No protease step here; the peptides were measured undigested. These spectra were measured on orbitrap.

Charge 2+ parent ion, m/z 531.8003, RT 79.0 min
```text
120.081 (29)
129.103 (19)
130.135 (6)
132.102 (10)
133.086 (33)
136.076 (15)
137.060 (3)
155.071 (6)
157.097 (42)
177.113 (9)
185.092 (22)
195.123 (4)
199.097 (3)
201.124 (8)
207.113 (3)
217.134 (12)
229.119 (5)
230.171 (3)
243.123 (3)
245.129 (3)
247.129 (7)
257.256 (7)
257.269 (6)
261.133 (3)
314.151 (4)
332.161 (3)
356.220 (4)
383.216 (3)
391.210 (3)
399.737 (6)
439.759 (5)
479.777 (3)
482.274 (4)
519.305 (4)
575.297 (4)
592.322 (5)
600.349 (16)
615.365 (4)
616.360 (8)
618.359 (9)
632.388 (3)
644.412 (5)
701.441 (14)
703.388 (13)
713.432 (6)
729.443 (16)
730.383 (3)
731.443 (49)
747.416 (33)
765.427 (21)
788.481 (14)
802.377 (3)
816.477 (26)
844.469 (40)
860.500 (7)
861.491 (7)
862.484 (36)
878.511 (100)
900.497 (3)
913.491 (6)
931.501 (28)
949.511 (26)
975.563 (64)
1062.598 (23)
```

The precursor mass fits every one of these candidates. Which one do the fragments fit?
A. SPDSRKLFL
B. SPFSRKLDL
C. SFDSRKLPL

SPFSRKLDL, option B.

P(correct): 0.99
What each peak is:
mz,ion
120.081,F immonium
132.102,y(1)
157.097,a(2)
185.092,b(2)
217.134,internal PF-CO
229.119,y(2)-H2O
245.129,internal PF
247.129,y(2)
314.151,b(3)-H2O
332.161,b(3)
391.210,internal FSR
399.737,b(7)-H2O^2
439.759,y(7)^2
479.777,y(8)-NH3^2
519.305,internal FSRK
575.297,b(5)
616.360,internal PFSRK
644.412,y(5)
703.388,b(6)
713.432,y(6)-H2O
729.443,internal PFSRKL
731.443,y(6)
788.481,a(7)
816.477,b(7)
860.500,y(7)-H2O
861.491,y(7)-NH3
878.511,y(7)
913.491,b(8)-H2O
931.501,b(8)
975.563,y(8)
1062.598,prec